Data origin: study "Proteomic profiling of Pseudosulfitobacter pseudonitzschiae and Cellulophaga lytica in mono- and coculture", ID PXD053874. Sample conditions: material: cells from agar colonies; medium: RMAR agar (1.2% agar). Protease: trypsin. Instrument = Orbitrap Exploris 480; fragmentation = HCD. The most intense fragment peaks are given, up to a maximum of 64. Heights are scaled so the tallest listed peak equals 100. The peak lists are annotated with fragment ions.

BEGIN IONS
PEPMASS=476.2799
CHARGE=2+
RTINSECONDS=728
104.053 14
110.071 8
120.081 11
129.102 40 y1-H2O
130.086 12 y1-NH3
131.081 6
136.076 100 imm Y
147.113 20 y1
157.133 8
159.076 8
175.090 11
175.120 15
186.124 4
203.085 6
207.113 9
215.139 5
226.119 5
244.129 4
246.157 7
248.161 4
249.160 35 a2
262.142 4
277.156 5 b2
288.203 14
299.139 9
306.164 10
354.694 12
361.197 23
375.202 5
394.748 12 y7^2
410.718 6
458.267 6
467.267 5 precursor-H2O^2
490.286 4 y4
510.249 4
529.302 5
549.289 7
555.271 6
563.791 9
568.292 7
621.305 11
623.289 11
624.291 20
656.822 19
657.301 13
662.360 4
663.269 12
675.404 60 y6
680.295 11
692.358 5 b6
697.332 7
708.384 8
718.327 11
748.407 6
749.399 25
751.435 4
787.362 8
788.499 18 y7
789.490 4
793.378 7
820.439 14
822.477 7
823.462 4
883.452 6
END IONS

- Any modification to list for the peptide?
  No, none to report.

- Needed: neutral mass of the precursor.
  Take the m/z, subtract 1.00728, multiply what remains by 2, and you get 950.545 Da.

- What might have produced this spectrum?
  YLGKETLK [firm]

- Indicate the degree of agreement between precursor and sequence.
  The calculated m/z is 476.2791, so the error is +1.6 ppm.

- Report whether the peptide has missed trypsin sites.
  Yes, 1: after K4.

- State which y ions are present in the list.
  y1, y4, y6 and y7.